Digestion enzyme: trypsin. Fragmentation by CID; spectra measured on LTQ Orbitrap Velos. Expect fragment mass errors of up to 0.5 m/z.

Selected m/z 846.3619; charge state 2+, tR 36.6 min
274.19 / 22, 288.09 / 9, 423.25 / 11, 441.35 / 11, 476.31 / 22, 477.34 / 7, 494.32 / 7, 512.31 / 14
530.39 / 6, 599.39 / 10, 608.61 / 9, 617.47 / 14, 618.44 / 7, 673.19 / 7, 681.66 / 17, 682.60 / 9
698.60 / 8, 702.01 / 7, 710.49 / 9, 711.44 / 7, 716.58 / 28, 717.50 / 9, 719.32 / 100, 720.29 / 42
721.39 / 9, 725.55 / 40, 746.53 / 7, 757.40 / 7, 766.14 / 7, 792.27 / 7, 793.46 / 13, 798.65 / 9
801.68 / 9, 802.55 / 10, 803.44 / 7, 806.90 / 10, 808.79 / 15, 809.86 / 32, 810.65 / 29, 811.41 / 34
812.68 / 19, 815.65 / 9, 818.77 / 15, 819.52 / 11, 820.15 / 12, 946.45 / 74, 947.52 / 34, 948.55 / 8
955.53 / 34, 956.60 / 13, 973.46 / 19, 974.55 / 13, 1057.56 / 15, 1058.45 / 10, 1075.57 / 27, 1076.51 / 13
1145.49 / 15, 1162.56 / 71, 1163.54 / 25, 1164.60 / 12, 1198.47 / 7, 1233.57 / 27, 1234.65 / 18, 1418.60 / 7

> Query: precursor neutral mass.
1690.709 Da, found by subtracting 1.00728 from the m/z and multiplying the difference by 2.

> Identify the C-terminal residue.
Arginine, i.e. R.

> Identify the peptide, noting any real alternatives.
EISEASENIY(ph)SDVR
How sure: 99%

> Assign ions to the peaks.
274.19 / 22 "y2", 288.09 / 9 "?", 423.25 / 11 "?", 441.35 / 11 "b4-H2O", 476.31 / 22 "y4", 477.34 / 7 "y4 iso1", 494.32 / 7 "?", 512.31 / 14 "b5-H2O"
530.39 / 6 "b5", 599.39 / 10 "b6-H2O", 608.61 / 9 "?", 617.47 / 14 "b6 or y10 2+", 618.44 / 7 "?", 673.19 / 7 "?", 681.66 / 17 "?", 682.60 / 9 "?"
698.60 / 8 "?", 702.01 / 7 "?", 710.49 / 9 "?", 711.44 / 7 "?", 716.58 / 28 "?", 717.50 / 9 "?", 719.32 / 100 "y5", 720.29 / 42 "y5 iso1"
721.39 / 9 "?", 725.55 / 40 "y12 2+", 746.53 / 7 "b7", 757.40 / 7 "?", 766.14 / 7 "?", 792.27 / 7 "?", 793.46 / 13 "?", 798.65 / 9 "?"
801.68 / 9 "?", 802.55 / 10 "?", 803.44 / 7 "?", 806.90 / 10 "?", 808.79 / 15 "?", 809.86 / 32 "?", 810.65 / 29 "?", 811.41 / 34 "?"
812.68 / 19 "?", 815.65 / 9 "?", 818.77 / 15 "?", 819.52 / 11 "?", 820.15 / 12 "?", 946.45 / 74 "y7", 947.52 / 34 "y7 iso1", 948.55 / 8 "?"
955.53 / 34 "b9-H2O", 956.60 / 13 "b9-H2O iso1", 973.46 / 19 "b9", 974.55 / 13 "b9 iso1", 1057.56 / 15 "y8-H2O", 1058.45 / 10 "?", 1075.57 / 27 "y8", 1076.51 / 13 "y8 iso1"
1145.49 / 15 "y9-NH3", 1162.56 / 71 "y9", 1163.54 / 25 "y9 iso1", 1164.60 / 12 "?", 1198.47 / 7 "b10-H2O", 1233.57 / 27 "y10", 1234.65 / 18 "y10 iso1", 1418.60 / 7 "b12"

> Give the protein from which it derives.
Protein ELYS (AHCTF1, Q8WYP5), residues 1781 to 1794.

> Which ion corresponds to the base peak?
Assignment for m/z 719.32: y5, i.e. the last 5 residues (YSDVR), charge 1+.